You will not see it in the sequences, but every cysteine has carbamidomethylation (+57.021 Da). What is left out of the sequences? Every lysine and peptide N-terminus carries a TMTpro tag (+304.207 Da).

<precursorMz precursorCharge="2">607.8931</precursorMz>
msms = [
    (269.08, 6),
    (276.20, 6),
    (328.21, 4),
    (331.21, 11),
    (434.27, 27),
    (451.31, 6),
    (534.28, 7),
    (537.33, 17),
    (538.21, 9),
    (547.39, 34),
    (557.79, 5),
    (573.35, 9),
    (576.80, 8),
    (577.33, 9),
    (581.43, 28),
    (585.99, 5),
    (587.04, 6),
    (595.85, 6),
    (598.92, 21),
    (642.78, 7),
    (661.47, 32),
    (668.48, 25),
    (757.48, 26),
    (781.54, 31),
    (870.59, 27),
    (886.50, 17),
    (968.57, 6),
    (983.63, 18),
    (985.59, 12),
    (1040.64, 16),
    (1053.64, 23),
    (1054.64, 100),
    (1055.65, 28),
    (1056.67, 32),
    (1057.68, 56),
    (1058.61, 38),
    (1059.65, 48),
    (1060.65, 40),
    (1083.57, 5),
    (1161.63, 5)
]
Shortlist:
* ELPLLLGR (0.99)
Modified residues: only the fixed ones
Molecular formula: C50[13C]7H100N12[15N]2O14
Theoretical neutral mass: 1213.7719 Da
Mass error: -0.2 ppm
Bonds covered: 6 of 7
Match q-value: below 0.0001
Protein: Glutamate 5-kinase (proB, A0A291Q8B1)
Protein positions: 333-340
Organism: Streptomyces formicae
Order taken from the database: P3-L4
Ions assigned: y(3)-NH3 (328.21) | b(1) (434.27) | b(2) (547.39) | prec-H2O++ (598.92) | y(6) (668.48) | b(4) (757.48) | y(7) (781.54) | b(5) (870.59) | b(6) (983.63) | b(7) (1040.64)

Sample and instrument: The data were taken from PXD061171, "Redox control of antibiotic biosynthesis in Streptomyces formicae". Biological source: Streptomyces formicae. Conditions of this sample: material: whole-cell biomass; medium: SFM agar; time: 5 days growth. Protein cleavage by trypsin. Acquisition details: instrument Orbitrap Eclipse, fragmentation CID. Low-resolution MS/MS; allow 0.5 m/z on fragment masses.